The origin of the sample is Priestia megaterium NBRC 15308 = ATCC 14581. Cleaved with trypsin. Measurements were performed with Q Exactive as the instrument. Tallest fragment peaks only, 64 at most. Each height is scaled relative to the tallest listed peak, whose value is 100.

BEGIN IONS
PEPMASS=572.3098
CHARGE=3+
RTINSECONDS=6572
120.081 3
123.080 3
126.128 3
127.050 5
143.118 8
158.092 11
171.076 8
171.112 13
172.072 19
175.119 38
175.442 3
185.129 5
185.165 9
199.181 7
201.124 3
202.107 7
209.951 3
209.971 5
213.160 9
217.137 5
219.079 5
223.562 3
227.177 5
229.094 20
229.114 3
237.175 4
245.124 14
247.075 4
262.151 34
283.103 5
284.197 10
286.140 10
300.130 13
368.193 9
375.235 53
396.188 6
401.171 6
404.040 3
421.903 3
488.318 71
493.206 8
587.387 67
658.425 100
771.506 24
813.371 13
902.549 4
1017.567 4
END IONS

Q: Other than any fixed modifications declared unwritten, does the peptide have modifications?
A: None.

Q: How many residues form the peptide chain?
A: It contains 17 residues.

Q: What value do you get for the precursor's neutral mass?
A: Taking the proton mass 1.00728 off the m/z and then multiplying by 3 gives 1713.908 Da.

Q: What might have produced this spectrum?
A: NGGALDGIDMLAVLLSR
Chance of being right: 99%

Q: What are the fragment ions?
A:
- y1, 175.12
- y2, 262.15
- y3, 375.24
- y4, 488.32
- y5, 587.39
- y6, 658.43
- y7, 771.51
- y8, 902.55
- y9, 1017.57
- b2, 172.07
- b3, 229.09
- b4, 300.13
- b9, 813.37
- y1-NH3, 158.09
- y2-NH3, 245.12
- b4-NH3, 283.10
- b5-NH3, 396.19
- int(GI-CO), 143.12
- int(GI), 171.11
- int(AL), 185.13
- int(VL-CO), 185.17
- int(LL-CO), 199.18
- int(LS), 201.12
- int(VL), 213.16
- int(DM-CO), 219.08
- int(LL), 227.18
- int(DM), 247.08
- int(LAV), 284.20
- int(LDG), 286.14